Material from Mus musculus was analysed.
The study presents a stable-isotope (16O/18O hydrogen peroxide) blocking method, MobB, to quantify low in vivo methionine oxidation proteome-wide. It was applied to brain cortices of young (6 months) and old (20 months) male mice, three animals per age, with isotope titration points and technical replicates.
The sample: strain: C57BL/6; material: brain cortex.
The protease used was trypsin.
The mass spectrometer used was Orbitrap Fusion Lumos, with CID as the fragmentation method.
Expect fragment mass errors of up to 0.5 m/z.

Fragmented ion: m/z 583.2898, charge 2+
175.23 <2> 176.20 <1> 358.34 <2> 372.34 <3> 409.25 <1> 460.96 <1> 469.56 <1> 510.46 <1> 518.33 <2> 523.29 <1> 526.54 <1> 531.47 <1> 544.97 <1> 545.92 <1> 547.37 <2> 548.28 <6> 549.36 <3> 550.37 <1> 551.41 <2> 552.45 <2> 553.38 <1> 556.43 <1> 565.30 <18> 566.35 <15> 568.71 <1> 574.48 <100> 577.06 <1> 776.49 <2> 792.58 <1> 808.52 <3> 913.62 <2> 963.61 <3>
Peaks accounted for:
- parent-H2O 2+, 574.48
- b7, 808.52
Plausible peptides:
  HDAQVWAPNK - fairly confident
Modifications: none | Formula: C52H76N16O15 | Error: -2.2 ppm | Observed mass: 1164.565 Da | Order taken from the database: H1-A7, P8-K10